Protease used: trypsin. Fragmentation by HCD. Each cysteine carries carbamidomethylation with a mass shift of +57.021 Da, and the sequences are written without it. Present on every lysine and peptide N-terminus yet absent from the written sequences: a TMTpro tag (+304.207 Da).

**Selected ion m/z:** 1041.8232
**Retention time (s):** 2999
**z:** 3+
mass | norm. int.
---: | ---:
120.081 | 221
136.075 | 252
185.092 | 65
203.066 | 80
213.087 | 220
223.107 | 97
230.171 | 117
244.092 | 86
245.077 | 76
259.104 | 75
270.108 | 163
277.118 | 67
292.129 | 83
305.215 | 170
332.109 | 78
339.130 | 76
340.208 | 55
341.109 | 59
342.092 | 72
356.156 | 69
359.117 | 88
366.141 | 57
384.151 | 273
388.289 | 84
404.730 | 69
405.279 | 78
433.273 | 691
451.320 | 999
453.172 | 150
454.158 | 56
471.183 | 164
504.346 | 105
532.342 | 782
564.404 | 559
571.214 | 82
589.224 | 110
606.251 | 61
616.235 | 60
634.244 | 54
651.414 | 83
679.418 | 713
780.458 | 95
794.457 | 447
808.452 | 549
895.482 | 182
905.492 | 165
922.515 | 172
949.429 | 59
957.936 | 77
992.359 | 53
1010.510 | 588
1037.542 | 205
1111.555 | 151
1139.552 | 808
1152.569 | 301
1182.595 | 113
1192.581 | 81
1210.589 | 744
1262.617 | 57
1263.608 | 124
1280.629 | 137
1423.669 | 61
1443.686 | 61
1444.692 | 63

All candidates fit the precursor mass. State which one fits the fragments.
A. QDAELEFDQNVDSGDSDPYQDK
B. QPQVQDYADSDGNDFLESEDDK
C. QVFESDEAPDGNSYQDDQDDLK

Pick C, QVFESDEAPDGNSYQDDQDDLK.

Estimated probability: 99%
Peak annotations:
- 451.320: y(1) +K
- 564.404: y(2) +L
- 794.457: y(4) +DD
- 922.515: y(5) +Q
- 1037.542: y(6) +D
- 1152.569: y(7) +D
- 1280.629: y(8) +Q
- 1443.686: y(9) +Y
- 433.273: b(1) +Q
- 532.342: b(2) +V
- 808.452: b(4) +FE
- 895.482: b(5) +S
- 1010.510: b(6) +D
- 1139.552: b(7) +E
- 1210.589: b(8) +A
- 905.492: y(5)-NH3
- 1262.617: y(8)-H2O
- 1263.608: y(8)-NH3
- 1192.581: b(8)-H2O
- 405.279: a(1)
- 504.346: a(2)
- 651.414: a(3)
- 780.458: a(4)
- 1111.555: a(7)
- 1182.595: a(8)
- 185.092: int PD-CO
- 203.066: int SD
- 213.087: int PD
- 244.092: int QD
- 245.077: int DE
- 259.104: int GNS
- 270.108: int PDG
- 277.118: int FE
- 292.129: int YQ
- 332.109: int ESD
- 359.117: int QDD
- 384.151: int PDGN
- 471.183: int PDGNS
- 634.244: int PDGNSY
- 120.081: immonium F
- 136.075: immonium Y
- 305.215: tag ion
- 1444.692: y(9) M+1